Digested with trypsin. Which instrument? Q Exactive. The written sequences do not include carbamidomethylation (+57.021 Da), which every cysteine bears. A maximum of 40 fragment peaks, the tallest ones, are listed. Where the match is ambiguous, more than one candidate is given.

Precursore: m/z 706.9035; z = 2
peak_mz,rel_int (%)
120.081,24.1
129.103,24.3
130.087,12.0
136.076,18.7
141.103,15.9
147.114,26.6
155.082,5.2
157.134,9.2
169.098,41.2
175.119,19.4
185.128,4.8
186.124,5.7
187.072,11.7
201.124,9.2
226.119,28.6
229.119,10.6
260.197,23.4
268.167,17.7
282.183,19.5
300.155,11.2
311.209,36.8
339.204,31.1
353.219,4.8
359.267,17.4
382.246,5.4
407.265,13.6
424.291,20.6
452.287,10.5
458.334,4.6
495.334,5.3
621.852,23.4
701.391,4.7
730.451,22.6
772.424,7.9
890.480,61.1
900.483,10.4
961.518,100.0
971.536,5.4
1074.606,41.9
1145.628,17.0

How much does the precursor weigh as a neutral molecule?
A neutral mass of 1411.792 Da follows from (m/z − 1.00728) × 2.

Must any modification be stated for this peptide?
No.

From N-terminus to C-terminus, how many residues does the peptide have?
It has 14 residues.

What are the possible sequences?
LGPALACGNTVVLK
Match confidence: 99%

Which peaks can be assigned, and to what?
mz,ion
129.10,y1-H2O
130.09,y1-NH3
141.10,PA-CO internal
147.11,y1
155.08,GP internal
157.13,AL-CO internal
169.10,PA internal
185.13,AL internal
201.12,TV internal
226.12,GPA internal
260.20,y2
268.17,b3
282.18,PAL internal
311.21,a4
339.20,b4
353.22,PALA internal
359.27,y3
424.29,a5
452.29,b5
458.33,y4
621.85,y12++
730.45,y7
890.48,y8
961.52,y9
1074.61,y10
1145.63,y11